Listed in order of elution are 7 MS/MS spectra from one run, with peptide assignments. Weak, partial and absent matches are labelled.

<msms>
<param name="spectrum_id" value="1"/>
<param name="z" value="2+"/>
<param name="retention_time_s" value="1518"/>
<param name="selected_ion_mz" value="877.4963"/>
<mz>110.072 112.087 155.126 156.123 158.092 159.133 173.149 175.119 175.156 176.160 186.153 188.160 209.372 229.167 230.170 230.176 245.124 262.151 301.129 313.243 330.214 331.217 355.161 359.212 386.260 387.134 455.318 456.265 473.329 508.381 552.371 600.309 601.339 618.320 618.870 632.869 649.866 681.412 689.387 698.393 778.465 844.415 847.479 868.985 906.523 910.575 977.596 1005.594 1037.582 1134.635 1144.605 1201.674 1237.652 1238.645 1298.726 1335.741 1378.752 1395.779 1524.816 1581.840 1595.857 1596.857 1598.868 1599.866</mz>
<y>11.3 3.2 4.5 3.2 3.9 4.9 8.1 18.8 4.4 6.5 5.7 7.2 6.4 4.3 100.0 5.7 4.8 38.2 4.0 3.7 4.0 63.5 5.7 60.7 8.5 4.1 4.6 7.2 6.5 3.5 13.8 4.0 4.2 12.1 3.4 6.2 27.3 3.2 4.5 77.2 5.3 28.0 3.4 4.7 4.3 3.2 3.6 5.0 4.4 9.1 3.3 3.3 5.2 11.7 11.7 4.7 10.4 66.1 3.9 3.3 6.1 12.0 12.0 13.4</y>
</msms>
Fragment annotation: y1 175.119, y2 262.151, y5 618.320, y7 844.415, y8 1201.674, y8^2 601.339, y9 1298.726, y9^2 649.866, y10 1395.779, y10^2 698.393, b1 359.212, b2 456.265, b4 910.575, b7^2 632.869, y1-17 158.092, y2-17 245.124, y5-18 600.309, y10-17 1378.752, y10-18^2 689.387, a1 331.217, precursor-17^2 868.985, int PEQ 355.161, int PK[TMT6plex] 455.318, int PPK[TMT6plex] 552.371, int PK[TMT6plex]PE 681.412, int PPK[TMT6plex]PE 778.465, int PPK[TMT6plex]PEQ 906.523, imm R-17 112.087, cleaved tag 230.170
Interpretation: [TMT6plex]-EPPK[TMT6plex]PEQVESR
Chance of being right: 99%

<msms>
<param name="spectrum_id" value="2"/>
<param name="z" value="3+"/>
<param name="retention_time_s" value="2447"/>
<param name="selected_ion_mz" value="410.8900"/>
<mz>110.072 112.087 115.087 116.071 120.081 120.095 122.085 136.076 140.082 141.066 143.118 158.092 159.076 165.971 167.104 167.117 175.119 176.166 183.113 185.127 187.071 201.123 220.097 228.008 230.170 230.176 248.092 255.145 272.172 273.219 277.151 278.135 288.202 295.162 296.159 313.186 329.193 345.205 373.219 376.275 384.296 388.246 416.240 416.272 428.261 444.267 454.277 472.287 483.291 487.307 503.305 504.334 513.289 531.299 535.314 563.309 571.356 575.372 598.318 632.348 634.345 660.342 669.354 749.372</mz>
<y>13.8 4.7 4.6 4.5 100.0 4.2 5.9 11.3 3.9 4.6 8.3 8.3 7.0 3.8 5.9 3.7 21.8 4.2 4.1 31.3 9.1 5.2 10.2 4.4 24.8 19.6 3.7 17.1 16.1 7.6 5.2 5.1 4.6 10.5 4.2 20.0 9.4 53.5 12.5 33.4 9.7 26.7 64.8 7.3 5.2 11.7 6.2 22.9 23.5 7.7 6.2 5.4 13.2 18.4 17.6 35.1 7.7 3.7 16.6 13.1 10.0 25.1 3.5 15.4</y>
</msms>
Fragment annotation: no ion series assigned
Interpretation: unknown

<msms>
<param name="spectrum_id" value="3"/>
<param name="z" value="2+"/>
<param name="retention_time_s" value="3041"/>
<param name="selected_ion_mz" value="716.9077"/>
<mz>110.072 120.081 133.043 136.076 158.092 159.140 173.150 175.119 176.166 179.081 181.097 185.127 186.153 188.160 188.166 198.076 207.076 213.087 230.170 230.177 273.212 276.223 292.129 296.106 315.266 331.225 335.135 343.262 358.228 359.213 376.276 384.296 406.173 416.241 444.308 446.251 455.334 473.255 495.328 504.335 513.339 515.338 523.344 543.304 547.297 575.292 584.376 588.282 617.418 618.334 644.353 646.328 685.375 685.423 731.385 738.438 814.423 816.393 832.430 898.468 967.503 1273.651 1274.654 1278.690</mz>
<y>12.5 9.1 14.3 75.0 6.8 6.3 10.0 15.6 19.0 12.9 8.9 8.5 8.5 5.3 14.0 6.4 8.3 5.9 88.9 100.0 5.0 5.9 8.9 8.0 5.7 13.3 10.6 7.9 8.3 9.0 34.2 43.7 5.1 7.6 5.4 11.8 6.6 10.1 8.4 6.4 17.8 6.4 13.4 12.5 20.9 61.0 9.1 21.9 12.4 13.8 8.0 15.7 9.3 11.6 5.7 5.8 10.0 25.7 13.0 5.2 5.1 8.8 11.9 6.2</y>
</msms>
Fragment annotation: y1 376.276, y2 504.335, y3 617.418, b1 358.228, b2 473.255, b3 588.282, b5 816.393, cleaved tag 230.170
Interpretation: [TMT6plex]-QDDIDLQK[TMT6plex]
Chance of being right: 90%

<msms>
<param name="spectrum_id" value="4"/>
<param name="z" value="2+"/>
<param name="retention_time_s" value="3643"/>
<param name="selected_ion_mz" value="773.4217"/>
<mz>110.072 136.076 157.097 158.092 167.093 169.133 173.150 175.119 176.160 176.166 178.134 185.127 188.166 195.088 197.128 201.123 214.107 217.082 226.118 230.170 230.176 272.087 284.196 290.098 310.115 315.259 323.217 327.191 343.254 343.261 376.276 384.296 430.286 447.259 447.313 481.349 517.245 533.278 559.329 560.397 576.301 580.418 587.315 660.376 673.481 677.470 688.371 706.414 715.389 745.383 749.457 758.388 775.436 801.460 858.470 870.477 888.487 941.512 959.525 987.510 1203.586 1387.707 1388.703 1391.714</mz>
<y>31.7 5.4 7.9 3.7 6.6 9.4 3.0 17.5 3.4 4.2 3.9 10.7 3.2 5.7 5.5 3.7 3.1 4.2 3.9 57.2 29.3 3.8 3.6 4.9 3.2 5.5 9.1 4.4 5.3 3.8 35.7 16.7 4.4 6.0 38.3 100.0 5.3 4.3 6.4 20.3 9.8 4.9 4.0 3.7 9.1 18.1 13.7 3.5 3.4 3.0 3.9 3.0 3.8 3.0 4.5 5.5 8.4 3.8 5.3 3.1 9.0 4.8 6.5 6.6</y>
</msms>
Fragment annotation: y1 175.119, y5 587.315, y7 745.383, y8 858.470, y9 987.510, y11 1203.586, b1 343.254, b2 430.286, b3 559.329, b4 688.371, b5 801.460, b6 888.487, b7 959.525, y1-17 158.092, b6-18 870.477, b7-18 941.512, a1 315.259, a4 660.376, cleaved tag 230.170
Interpretation: [TMT6plex]-LSEEISAPVSER
Chance of being right: 99%

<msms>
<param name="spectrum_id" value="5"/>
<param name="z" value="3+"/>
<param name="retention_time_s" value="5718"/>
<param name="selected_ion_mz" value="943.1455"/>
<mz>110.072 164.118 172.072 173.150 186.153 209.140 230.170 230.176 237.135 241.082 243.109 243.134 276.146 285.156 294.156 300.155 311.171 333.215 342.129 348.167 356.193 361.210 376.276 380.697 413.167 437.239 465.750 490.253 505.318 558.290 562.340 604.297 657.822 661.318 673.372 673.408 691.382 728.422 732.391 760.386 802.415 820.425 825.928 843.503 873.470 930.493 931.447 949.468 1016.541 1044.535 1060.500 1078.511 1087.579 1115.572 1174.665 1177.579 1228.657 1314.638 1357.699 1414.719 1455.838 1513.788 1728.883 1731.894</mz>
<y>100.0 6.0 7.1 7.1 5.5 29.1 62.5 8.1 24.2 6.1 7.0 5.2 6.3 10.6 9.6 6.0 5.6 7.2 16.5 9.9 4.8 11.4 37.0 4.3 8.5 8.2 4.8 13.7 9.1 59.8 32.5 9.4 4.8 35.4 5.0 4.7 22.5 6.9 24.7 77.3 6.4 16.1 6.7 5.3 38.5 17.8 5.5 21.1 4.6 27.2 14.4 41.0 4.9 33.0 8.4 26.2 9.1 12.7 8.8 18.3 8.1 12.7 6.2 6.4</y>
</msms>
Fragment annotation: y1 376.276, y2 505.318, y3 562.340, y4 691.382, y5 820.425, y6 949.468, y7 1078.511, y8 1177.579, y9 1314.638, y9^2 657.822, b1 361.210, b2 490.253, b3 604.297, b4 661.318, b5 760.386, b6 873.470, b7 930.493, b8 1044.535, b9 1115.572, b10 1228.657, b11 1357.699, b12 1414.719, b13 1513.788, b14^2 825.928, y4-18 673.372, y5-18 802.415, y7-18 1060.500, b15-18 1731.894, a1 333.215, a5 732.391, a8 1016.541, a9 1087.579, int NG 172.072, int VH-28 209.140, int VH 237.135, int GNA 243.109, int LE 243.134, int LGN 285.156, int GVH 294.156, int LEG 300.155, int LGNA 356.193, imm H 110.072, cleaved tag 230.170
Interpretation: [TMT6plex]-MENGVLGNALEGVHVEEEEGEK[TMT6plex]
Chance of being right: 99%

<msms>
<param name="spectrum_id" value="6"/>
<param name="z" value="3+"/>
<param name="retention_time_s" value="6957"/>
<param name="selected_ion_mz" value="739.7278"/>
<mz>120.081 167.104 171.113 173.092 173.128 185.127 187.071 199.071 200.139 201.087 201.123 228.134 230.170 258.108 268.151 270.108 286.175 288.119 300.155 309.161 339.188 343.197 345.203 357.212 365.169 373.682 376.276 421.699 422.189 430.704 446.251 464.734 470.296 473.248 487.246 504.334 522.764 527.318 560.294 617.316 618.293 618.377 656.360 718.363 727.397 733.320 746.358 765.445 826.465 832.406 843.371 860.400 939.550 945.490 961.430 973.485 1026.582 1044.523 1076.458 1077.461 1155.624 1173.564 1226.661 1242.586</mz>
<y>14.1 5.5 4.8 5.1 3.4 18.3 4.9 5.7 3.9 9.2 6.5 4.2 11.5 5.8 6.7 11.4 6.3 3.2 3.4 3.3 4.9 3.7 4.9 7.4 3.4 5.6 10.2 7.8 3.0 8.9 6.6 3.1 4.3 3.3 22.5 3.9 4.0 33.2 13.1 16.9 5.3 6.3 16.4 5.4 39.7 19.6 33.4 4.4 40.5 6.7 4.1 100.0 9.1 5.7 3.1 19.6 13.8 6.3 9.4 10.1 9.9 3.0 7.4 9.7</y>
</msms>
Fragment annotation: no ion series assigned
Interpretation: no confident match
A peptide near this m/z would explain some peaks: [TMT6plex]-DASDDLDDLNFFNQK[TMT6plex] [z=3] - y1 376.276, y2 504.334, b4 618.293, y3 618.377, b5 733.320, y4 765.445, b7 961.430, b8 1076.458

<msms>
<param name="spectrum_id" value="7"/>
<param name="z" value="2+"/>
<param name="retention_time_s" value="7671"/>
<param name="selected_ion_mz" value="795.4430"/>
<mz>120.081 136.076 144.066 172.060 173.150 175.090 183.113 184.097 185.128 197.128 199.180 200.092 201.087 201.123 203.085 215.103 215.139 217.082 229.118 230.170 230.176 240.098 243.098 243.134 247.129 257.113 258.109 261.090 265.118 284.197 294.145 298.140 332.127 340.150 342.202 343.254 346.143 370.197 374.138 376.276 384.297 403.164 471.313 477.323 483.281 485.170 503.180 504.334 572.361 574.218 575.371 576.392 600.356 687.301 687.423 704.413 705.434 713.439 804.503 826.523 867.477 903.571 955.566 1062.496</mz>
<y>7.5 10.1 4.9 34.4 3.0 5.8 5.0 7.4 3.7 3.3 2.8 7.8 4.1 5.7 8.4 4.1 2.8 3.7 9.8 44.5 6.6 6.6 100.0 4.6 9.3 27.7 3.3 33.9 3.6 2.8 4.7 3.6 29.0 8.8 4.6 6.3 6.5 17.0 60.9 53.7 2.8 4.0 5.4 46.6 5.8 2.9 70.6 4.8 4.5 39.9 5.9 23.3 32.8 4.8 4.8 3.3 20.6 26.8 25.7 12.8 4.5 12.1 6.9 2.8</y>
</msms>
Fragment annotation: no ion series assigned
Interpretation: unidentified

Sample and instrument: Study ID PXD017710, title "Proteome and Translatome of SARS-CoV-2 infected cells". Origin (species): Homo sapiens. Sample details: run type: fraction series; material: cells; fraction: 2. Proteins were cut into peptides with trypsin. These are HCD spectra acquired on Q Exactive HF.